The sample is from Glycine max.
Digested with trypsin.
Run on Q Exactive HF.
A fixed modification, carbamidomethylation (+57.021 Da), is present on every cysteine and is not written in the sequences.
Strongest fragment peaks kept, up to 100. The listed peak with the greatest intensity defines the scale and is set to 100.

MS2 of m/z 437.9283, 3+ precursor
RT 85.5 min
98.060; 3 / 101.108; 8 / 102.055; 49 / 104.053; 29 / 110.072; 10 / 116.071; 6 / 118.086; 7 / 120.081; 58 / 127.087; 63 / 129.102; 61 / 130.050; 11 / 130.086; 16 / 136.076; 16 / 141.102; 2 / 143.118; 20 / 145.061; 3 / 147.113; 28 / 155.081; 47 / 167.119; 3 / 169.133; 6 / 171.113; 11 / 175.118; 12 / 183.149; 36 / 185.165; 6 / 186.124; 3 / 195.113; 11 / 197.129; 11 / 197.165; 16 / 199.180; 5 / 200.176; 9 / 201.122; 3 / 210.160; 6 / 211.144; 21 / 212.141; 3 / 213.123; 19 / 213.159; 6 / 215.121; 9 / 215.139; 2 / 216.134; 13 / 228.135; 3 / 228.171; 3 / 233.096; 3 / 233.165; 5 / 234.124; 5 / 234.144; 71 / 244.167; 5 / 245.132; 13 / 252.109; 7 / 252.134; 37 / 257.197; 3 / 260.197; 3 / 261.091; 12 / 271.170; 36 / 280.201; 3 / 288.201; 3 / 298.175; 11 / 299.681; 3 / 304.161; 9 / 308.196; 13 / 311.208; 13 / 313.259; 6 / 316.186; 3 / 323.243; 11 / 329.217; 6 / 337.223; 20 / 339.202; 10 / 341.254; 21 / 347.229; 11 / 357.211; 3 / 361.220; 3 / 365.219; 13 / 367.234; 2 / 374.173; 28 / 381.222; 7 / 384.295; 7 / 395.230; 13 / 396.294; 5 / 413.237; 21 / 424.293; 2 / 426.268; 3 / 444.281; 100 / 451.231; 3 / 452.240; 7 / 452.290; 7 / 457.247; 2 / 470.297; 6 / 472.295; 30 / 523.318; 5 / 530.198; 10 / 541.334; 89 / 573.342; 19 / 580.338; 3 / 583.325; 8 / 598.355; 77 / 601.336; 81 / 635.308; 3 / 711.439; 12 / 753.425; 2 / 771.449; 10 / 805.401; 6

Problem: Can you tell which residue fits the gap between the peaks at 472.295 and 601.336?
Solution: Taking the difference yields 129.041, in agreement with glutamate (E), residue mass 129.043.

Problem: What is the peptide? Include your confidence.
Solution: KVLMELGPPISK
Posterior probability: 99%

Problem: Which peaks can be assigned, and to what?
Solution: a1 = 101.108, immonium E = 102.055, immonium M = 104.053, GP-CO internal = 127.087, y1-H2O = 129.102, y1-NH3 = 130.086, LG-CO internal = 143.118, y1 = 147.113, GP internal = 155.081, PP-CO internal = 167.119, LG internal = 171.113, VL-CO internal = 185.165, PP internal = 195.113, a2 = 200.176, IS internal = 201.122, b2-H2O = 210.160, b2-NH3 = 211.144, VL internal = 213.159, y2-H2O = 216.134, b4-NH3^2 = 228.135, b2 = 228.171, ME-CO internal = 233.096, y2 = 234.144, LM internal = 245.132, GPP internal = 252.134, ME internal = 261.091, y5^2 = 271.170, PIS internal = 298.175, y6^2 = 299.681, PPI internal = 308.196, a3 = 313.259, b3-H2O = 323.243, y3-H2O = 329.217, b3 = 341.254, y3 = 347.229, LGPP internal = 365.219, LME internal = 374.173, y11^3 = 395.230, y4-H2O = 426.268, y4 = 444.281, b4 = 472.295, y5-H2O = 523.318, y5 = 541.334, a5 = 573.342, y6 = 598.355, b5 = 601.336, y7 = 711.439, b7-H2O = 753.425, b7 = 771.449